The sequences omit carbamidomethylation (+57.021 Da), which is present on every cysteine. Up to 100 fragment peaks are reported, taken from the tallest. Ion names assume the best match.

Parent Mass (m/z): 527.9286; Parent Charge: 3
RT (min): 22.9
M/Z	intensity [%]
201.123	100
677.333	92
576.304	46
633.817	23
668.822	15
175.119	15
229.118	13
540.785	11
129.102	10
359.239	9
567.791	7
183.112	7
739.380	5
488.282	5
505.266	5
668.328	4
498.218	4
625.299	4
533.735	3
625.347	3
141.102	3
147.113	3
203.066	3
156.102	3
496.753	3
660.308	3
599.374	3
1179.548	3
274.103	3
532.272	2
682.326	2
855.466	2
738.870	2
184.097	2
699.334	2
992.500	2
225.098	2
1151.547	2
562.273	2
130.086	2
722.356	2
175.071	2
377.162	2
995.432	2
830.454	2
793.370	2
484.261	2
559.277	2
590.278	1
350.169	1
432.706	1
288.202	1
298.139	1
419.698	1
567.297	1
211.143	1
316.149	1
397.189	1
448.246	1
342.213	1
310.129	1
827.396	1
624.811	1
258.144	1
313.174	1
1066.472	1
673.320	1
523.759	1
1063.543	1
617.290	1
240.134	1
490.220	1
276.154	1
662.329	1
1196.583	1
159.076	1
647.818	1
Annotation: 201.123 -> a2 | 677.333 -> y12++ | 576.304 -> y10++ | 633.817 -> y11++ | 668.822 -> y12-NH3++ | 175.119 -> y1 | 229.118 -> b2 | 540.785 -> y9++ | 359.239 -> y3 | 567.791 -> y10-NH3++ | 739.380 -> y6 | 488.282 -> y4 | 505.266 -> y8++ | 668.328 -> y12-H2O++ | 625.299 -> y11-NH3++ | 203.066 -> internal SD | 496.753 -> y8-NH3++ | 274.103 -> internal SDA | 532.272 -> y9-NH3++ | 992.500 -> y8-NH3 | 722.356 -> y6-NH3 | 175.071 -> internal SD-CO | 288.202 -> y2 | 298.139 -> b3-H2O | 567.297 -> y10-H2O++ | 316.149 -> b3 | 448.246 -> y7++ | 342.213 -> y3-NH3 | 624.811 -> y11-H2O++ | 313.174 -> y5++ | 1063.543 -> y9-NH3
Candidates: {"DLSDAANRNHEALR": "99%"}
PTMs: none
Molecular formula: C63H104N24O24
Calculated mass: 1580.7655 Da
Precursor mass error: -1.0 ppm
Bond coverage: 12 of 13
Protein: Peripherin (PRPH, P41219)
Protein's organism: Homo sapiens
Precursor neutral mass: 1580.764 Da

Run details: Sample species: Homo sapiens. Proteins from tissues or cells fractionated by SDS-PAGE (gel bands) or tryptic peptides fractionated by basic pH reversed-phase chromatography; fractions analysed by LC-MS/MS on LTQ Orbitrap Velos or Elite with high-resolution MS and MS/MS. Sample conditions: clinical group: histologically normal; time: fetal; material: gut; extract: basic reversed-phase peptide fractionation; method: basic reversed-phase fractionation, LTQ Orbitrap Elite; fraction: 20. Acquired with HCD fragmentation.